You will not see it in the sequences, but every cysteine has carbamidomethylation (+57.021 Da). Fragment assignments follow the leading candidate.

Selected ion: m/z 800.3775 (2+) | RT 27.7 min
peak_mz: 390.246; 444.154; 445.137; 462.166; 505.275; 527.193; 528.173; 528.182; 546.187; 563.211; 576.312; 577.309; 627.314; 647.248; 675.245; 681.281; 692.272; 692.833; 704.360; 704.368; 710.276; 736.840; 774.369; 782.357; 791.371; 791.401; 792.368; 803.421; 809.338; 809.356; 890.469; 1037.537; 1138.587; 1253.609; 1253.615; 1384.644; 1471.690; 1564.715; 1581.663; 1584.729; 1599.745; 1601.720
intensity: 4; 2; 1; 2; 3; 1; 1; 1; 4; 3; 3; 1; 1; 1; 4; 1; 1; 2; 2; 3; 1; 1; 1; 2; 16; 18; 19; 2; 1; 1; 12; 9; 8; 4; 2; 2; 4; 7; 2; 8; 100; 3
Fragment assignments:
390.246: y3
444.154: b4-H2O
445.137: b4-NH3
462.166: b4
505.275: y4
546.187: b5-NH3
563.211: b5
576.312: y5
627.314: y11++
692.272: b6-H2O
692.833: y12++
704.368: y6
710.276: b6
774.369: y7-NH3
791.371: precursor-H2O++
791.401: y7
809.356: b7
890.469: y8
1037.537: y9
1138.587: y10
1253.615: y11
1384.644: y12
1471.690: y13
1599.745: precursor
Assignment: QSMDTFVSQADKSR (prob. 0.99)
PTMs: none | Share of listed intensity explained: 76% | Bond coverage: 11 of 13 | Precursor neutral mass: 1598.740 Da | Order taken from the database: K12-R14

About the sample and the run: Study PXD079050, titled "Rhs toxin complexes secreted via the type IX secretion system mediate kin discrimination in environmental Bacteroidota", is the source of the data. Taxonomy: Chryseobacterium nematophagum. Conditions of this sample: material: culture supernatant (secreted proteins); time: overnight culture; extract: TCA precipitation. The peptides come from proteins digested with trypsin. Instrument: timsTOF HT.